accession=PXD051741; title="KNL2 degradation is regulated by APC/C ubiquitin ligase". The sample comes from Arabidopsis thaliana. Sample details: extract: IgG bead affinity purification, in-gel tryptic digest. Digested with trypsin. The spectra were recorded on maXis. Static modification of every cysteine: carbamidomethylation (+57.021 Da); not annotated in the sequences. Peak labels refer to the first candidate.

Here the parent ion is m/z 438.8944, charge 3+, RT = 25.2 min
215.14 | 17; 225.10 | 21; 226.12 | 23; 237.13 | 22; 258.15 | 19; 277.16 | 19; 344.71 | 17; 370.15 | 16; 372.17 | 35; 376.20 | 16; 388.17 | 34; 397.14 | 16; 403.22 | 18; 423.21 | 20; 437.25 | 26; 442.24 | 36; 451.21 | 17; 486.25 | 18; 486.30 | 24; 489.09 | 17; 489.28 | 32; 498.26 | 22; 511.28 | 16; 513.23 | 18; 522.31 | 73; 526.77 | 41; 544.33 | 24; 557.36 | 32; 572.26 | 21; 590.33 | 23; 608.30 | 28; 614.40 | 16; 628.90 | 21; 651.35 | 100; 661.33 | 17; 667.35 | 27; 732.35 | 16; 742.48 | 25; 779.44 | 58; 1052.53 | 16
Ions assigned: y8++ 498.26; y4 522.31; y9++ 526.77; y10++ 608.30; y5 651.35; y6 779.44; y9 1052.53
Sequence: VYGTDKEYALR
Certainty: secure
Runners-up: none
Chemical formula: C59H91N15O19; Calculated mass: 1313.6616 Da; Error: -0.1 ppm; Share of listed intensity explained: 32%; Bond coverage: 6 of 10; Measured neutral mass: 1313.661 Da; Order taken from the database: T4-D5, Y8-R11